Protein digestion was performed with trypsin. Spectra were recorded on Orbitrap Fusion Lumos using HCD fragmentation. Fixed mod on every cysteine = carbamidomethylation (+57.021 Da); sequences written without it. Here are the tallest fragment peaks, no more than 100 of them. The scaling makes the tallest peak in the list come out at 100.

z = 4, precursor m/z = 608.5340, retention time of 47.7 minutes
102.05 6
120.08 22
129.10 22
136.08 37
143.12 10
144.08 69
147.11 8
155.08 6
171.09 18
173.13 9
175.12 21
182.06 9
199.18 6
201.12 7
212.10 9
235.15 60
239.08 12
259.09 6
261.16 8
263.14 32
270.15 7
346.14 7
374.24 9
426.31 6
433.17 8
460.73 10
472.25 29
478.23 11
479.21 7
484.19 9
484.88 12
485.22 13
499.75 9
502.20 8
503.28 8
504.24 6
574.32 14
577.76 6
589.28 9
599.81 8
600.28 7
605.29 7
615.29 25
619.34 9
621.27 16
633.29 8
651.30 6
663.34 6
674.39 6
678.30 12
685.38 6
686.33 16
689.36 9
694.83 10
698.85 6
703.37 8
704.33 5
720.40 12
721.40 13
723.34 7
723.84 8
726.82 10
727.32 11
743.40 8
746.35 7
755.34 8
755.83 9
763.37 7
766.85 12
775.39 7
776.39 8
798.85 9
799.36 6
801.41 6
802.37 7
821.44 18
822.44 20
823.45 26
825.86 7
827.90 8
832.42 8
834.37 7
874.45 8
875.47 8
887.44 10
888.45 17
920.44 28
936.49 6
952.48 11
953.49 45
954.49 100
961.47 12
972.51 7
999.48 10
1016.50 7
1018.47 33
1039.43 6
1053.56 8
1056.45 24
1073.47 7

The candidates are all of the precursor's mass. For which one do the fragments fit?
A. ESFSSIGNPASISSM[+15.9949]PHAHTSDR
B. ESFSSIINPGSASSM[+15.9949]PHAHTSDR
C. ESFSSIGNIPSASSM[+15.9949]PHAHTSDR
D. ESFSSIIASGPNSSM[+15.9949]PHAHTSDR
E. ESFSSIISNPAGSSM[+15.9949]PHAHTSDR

Candidate D, ESFSSIIASGPNSSM[+15.9949]PHAHTSDR.

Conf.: very high, 99%
Annotation: 175.12 y1, 478.23 y4, 615.29 y5, 686.33 y6, 920.44 y8, 460.73 y8^2+, 577.76 y10^2+, 678.30 y12^2+, 726.82 y13^2+, 484.88 y13^3+, 755.34 y14^2+, 798.85 y15^2+, 834.37 y16^2+, 651.30 b6, 694.83 y13-CH4SO^2+, 723.34 y14-CH4SO^2+, 766.85 y15-CH4SO^2+, 802.37 y16-CH4SO^2+, 825.86 y16-NH3^2+, 346.14 b3-H2O, 433.17 b4-H2O, 633.29 b6-H2O, 961.47 b10-H2O, 102.05 a1, 120.08 Imm-F, 485.22 y13^3+ isotope, 723.84 y14-CH4SO^2+ isotope, 727.32 y13^2+ isotope